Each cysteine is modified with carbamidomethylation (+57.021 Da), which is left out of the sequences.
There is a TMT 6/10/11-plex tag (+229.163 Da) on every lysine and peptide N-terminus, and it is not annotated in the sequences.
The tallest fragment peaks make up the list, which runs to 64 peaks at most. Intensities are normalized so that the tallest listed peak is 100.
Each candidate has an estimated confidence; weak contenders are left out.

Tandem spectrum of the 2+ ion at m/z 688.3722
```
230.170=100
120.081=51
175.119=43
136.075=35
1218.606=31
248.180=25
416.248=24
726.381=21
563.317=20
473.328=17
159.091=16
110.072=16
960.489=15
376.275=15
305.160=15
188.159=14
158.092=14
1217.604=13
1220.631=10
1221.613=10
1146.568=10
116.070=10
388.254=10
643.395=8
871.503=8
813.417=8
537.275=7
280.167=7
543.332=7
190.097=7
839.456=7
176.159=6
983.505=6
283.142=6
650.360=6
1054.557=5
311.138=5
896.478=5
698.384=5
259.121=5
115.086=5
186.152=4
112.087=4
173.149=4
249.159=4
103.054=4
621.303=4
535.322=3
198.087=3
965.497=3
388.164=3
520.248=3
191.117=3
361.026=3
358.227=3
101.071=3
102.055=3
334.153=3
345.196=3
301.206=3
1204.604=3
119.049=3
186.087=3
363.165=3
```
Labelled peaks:
  175.119 y1
  537.275 y5
  650.360 y6
  813.417 y7
  960.489 y8
  416.248 b1
  563.317 b2
  726.381 b3
  839.456 b4
  896.478 b5
  983.505 b6
  1054.557 b7
  158.092 y1-NH3
  305.160 y2-NH3
  520.248 y5-NH3
  965.497 b6-H2O
  388.254 a1
  535.322 a2
  698.384 a3
  283.142 FY-CO internal
  311.138 FY internal
  363.165 GSAF internal
  112.087 imm R-NH3
  120.081 imm F
  136.075 imm Y
  159.091 imm W
  230.170 cleaved tag
Proposed peptides:
#1 WFYIGSAFR: 99%
PTMs: only the fixed ones
Formula: C66[13C]4H95N14[15N]O14
Mass error: +0.8 ppm
Explained intensity: 61%
Bonds covered: 8 of 8
Residues whose order the peaks leave open: none

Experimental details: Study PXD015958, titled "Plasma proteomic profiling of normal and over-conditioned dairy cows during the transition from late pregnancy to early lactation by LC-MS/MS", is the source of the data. Source organism: Bos taurus. Experimental condition: strain: Holstein; material: blood plasma. Digestion protease: trypsin. Acquisition was done on Q Exactive Plus.